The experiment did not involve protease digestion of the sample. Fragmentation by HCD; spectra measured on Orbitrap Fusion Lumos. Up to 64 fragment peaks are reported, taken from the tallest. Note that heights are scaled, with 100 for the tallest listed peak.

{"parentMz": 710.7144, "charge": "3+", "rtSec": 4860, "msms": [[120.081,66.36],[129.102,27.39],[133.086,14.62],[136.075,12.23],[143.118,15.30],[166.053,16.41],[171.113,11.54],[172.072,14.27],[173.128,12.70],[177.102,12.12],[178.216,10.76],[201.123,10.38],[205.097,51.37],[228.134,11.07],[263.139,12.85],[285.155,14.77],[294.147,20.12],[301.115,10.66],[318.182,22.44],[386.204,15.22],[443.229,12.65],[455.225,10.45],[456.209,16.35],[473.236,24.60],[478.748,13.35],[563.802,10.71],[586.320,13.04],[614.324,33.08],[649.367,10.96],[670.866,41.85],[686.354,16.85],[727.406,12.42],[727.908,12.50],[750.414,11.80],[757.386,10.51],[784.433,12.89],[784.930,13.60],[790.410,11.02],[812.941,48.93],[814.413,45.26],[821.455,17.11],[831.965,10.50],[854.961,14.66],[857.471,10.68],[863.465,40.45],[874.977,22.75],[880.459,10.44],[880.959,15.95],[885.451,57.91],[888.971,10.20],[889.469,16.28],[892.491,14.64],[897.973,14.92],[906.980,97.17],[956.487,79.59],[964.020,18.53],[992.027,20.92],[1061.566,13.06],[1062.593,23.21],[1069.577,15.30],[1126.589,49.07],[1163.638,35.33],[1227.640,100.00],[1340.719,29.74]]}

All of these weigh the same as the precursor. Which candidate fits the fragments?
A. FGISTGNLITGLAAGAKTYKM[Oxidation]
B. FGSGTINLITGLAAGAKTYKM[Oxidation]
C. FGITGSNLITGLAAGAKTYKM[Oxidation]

Option A. In terms of matched b and y ions, the counts are 26 for A, 22 for B and 24 for C.

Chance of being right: 99%
Annotated peaks:
| m/z | ion |
|---|---|
| 120.081 | imm. F |
| 136.075 | imm. Y |
| 143.118 | GI-CO internal |
| 166.053 | y1 |
| 171.113 | GI internal |
| 172.072 | GN internal |
| 173.128 | IS-CO internal |
| 177.102 | a2 |
| 201.123 | IS internal |
| 205.097 | b2 |
| 228.134 | NL internal |
| 285.155 | GNL internal |
| 294.147 | y2 |
| 318.182 | b3 |
| 386.204 | TGNL internal |
| 443.229 | y8(2+) |
| 478.748 | y9(2+) |
| 563.802 | y11(2+) |
| 614.324 | y12(2+) |
| 670.866 | y13(2+) |
| 686.354 | y5 |
| 727.406 | y14(2+) |
| 727.908 | y14(2+) M+1 |
| 750.414 | y7-CH4SO |
| 757.386 | y6 |
| 784.433 | y15(2+) |
| 784.930 | y15(2+) M+1 |
| 790.410 | b8 |
| 812.941 | y16(2+) |
| 814.413 | y7 |
| 821.455 | y8-CH4SO |
| 863.465 | y17(2+) |
| 874.977 | y18-CH4SO(2+) |
| 885.451 | y8 |
| 892.491 | y9-CH4SO |
| 897.973 | y18-H2O(2+) |
| 906.980 | y18(2+) |
| 956.487 | y9 |
| 992.027 | y20(2+) |
| 1061.566 | b11 |
| 1062.593 | y11-CH4SO |
| 1069.577 | y10 |
| 1126.589 | y11 |
| 1163.638 | y12-CH4SO |
| 1227.640 | y12 |
| 1340.719 | y13 |